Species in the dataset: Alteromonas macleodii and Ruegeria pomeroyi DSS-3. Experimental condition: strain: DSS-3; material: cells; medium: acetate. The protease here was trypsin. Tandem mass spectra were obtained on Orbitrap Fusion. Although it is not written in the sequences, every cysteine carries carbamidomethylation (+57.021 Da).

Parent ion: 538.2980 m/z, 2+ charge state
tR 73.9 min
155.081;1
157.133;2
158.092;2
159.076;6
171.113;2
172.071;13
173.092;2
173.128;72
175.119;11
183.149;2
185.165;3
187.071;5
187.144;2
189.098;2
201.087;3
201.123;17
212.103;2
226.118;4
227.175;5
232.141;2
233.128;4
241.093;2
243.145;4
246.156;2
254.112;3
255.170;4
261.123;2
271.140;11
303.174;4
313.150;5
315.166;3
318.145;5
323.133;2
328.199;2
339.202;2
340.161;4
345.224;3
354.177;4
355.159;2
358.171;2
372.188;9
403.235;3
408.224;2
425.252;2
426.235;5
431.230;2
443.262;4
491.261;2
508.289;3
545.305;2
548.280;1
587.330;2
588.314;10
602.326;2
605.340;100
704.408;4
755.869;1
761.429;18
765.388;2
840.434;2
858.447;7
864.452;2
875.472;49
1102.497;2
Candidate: SINGVPYGLR, probability 99%
Modifications: none
Elemental formula: C48H78N14O14
Calculated monoisotopic mass: 1074.5822 Da
Bond coverage: 7 of 9
Source protein: Uncharacterized protein (SPO2723, Q5LPX3)
Organism: Ruegeria pomeroyi
Stretches of unproven order: S1-I2, G8-L9
What each peak is:
155.081;1 "none"
157.133;2 "none"
158.092;2 "y(1)-NH3"
159.076;6 "none"
171.113;2 "int. GL"
172.071;13 "int. NG"
173.092;2 "none"
173.128;72 "a(2)"
175.119;11 "y(1)"
183.149;2 "none"
185.165;3 "none"
187.071;5 "none"
187.144;2 "none"
189.098;2 "none"
201.087;3 "none"
201.123;17 "b(2)"
212.103;2 "none"
226.118;4 "none"
227.175;5 "none"
232.141;2 "none"
233.128;4 "int. PY-CO"
241.093;2 "none"
243.145;4 "none"
246.156;2 "none"
254.112;3 "none"
255.170;4 "none"
261.123;2 "int. PY"
271.140;11 "int. NGV"
303.174;4 "y(5)++"
313.150;5 "none"
315.166;3 "b(3)"
318.145;5 "int. PYG"
323.133;2 "none"
328.199;2 "y(3)-NH3"
339.202;2 "none"
340.161;4 "none"
345.224;3 "y(3)"
354.177;4 "b(4)-H2O"
355.159;2 "b(4)-NH3"
358.171;2 "none"
372.188;9 "b(4)"
403.235;3 "none"
408.224;2 "none"
425.252;2 "none"
426.235;5 "none"
431.230;2 "int. PYGL"
443.262;4 "none"
491.261;2 "y(4)-NH3"
508.289;3 "y(4)"
545.305;2 "none"
548.280;1 "none"
587.330;2 "none"
588.314;10 "y(5)-NH3"
602.326;2 "none"
605.340;100 "y(5)"
704.408;4 "y(6)"
755.869;1 "none"
761.429;18 "y(7)"
765.388;2 "none"
840.434;2 "none"
858.447;7 "y(8)-NH3"
864.452;2 "none"
875.472;49 "y(8)"
1102.497;2 "none"